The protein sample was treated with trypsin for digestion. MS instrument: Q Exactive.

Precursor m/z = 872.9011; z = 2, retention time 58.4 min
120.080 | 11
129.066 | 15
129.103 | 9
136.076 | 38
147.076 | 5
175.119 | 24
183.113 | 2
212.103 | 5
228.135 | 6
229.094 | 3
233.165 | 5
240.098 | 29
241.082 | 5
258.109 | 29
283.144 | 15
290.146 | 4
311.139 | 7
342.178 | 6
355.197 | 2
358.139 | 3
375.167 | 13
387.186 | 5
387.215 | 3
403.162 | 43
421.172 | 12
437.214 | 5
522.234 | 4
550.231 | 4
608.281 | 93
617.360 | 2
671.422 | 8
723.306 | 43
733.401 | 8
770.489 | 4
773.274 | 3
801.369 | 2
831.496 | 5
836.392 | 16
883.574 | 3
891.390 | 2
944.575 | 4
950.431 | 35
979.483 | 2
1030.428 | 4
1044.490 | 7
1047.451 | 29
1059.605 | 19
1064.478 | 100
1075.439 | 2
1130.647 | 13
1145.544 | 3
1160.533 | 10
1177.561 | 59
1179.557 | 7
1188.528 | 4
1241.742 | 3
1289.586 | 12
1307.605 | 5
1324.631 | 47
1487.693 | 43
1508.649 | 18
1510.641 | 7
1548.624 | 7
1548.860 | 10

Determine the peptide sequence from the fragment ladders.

The 2+ precursor at m/z 872.9011 corresponds to a neutral mass of 1743.788 Da.

The y ions, taken from the C-terminus, build up from water plus a proton (19.018):
y1 175.119: +156.101 = R
y2 290.146: +115.027 = D
y3 437.214: +147.068 = F
y5 608.281: +171.067 = maybe G + N; order not shown
y6 723.306: +115.025 = D
y7 836.392: +113.086 = L/I
y8 950.431: +114.039 = N
y9 1064.478: +114.047 = N
y10 1177.561: +113.083 = L/I
y11 1324.631: +147.070 = F
y12 1487.693: +163.062 = Y
MH+ minus the last y ion: 257.10 = maybe A + W, or C(+57.02) + P, or E + Q; order not shown

b series read N-terminus first; origin at a proton (1.007):
b2 258.109: +257.102 = maybe A + W, or C(+57.02) + P, or E + Q; order not shown
b3 421.172: +163.063 = Y

What the steps support is (257.102 Da)YFLNNLD(171.067 Da)FDR; they leave the rest open. Leu and Ile weigh the same, so both are written L.

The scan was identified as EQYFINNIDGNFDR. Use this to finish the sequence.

257.102 Da is EQ, whose residues add up to 257.101.
171.067 Da is GN, whose residues add up to 171.064.
Its calculated mass is 1743.785 Da, and the precursor gives 1743.788.

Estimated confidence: firm, 99%
Marked peaks: 175.119 [y1], 290.146 [y2], 437.214 [y3], 608.281 [y5], 723.306 [y6], 836.392 [y7], 950.431 [y8], 1064.478 [y9], 1177.561 [y10], 1324.631 [y11], 1487.693 [y12], 258.109 [b2], 421.172 [b3], 1047.451 [y9-NH3], 1160.533 [y10-NH3], 1307.605 [y11-NH3], 240.098 [b2-H2O], 241.082 [b2-NH3], 403.162 [b3-H2O], 550.231 [b4-H2O], 228.135 [internal IN], 229.094 [internal NN], 283.144 [internal YF-CO], 311.139 [internal YF], 342.178 [internal INN], 120.080 [imm. F], 136.076 [imm. Y]